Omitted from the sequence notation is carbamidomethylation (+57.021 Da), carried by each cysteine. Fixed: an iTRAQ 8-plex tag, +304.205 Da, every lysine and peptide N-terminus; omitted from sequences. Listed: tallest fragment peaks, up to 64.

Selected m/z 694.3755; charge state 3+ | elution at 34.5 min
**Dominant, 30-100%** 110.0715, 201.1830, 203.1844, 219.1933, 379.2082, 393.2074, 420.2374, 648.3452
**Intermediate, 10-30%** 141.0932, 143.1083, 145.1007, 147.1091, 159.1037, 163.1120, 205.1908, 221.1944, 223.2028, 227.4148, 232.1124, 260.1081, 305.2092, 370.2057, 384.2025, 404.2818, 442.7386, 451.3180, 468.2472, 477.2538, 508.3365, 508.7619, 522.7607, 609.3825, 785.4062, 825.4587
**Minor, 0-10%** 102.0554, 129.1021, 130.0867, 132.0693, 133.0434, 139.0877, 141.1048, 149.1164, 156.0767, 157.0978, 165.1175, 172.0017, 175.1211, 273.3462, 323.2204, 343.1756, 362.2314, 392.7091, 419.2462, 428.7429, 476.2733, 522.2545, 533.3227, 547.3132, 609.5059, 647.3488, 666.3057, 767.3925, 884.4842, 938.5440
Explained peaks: 451.3180 y1 +K | 508.3365 y2 +G | 609.3825 y3 +T | 825.4587 y5 +SE | 938.5440 y6 +I | 420.2374 b1 +D | 533.3227 b2 +L | 648.3452 b3 +N(+0.98) | 785.4062 b4 +H | 393.2074 b4++ | 884.4842 b5 +V | 442.7386 b5++ | 522.7607 b6++ +C | 767.3925 b4-H2O | 384.2025 b4-H2O++ | 102.0554 imm. E | 110.0715 imm. H | 133.0434 imm. C(cam) | 305.2092 intact tag
Proposed peptide: DLN(+0.98)HVCVISETGK
Match confidence: 0.99
Modified residues: deamidation on N3 | Calculated monoisotopic mass: 2080.1084 Da | Cleavages seen: 11 of 12

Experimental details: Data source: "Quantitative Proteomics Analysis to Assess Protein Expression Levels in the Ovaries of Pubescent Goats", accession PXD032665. The sample under study is from Capra hircus. Experimental condition: strain: Anhui white goat; material: ovary; itraq mix: prepubertal and pubertal ovaries. The proteins underwent trypsin digestion. Instrument used: Q Exactive HF.